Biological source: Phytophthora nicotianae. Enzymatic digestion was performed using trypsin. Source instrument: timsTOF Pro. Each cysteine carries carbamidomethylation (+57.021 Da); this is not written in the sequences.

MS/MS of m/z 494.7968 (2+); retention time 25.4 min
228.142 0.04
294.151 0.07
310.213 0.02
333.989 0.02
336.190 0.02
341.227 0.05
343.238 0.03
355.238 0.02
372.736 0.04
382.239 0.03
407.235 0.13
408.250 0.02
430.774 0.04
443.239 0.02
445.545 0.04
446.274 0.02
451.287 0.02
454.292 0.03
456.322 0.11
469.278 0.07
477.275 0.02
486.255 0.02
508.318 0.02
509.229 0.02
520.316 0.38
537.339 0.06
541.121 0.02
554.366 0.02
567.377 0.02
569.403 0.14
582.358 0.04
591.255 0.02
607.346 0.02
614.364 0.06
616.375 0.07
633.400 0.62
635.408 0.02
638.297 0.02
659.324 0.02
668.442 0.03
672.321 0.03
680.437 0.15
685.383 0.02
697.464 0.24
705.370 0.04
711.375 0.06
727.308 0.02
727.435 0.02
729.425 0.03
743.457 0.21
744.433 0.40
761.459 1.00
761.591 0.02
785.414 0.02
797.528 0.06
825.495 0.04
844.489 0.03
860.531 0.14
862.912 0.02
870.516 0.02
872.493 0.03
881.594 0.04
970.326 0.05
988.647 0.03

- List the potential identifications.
  GAVQILLM[Oxidation]K (almost certain, 99%)

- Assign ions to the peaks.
  294.151 is y2, 407.235 is y3, 520.316 is y4, 633.400 is y5, 761.459 is y6, 860.531 is y7, 430.774 is y7²⁺, 469.278 is b5, 582.358 is b6, 456.322 is y4-CH4SO, 569.403 is y5-CH4SO, 616.375 is y5-NH3, 697.464 is y6-CH4SO, 744.433 is y6-NH3, 554.366 is a6

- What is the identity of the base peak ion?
  At m/z 761.459: y6, corresponding to the last 6 residues (QILLMK), charge 1+.

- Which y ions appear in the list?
  y2, y3, y4, y5, y6 and y7.

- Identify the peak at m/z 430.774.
  The signal at m/z 430.774 corresponds to y7²⁺, namely the last 7 residues (VQILLMK), charge 2+.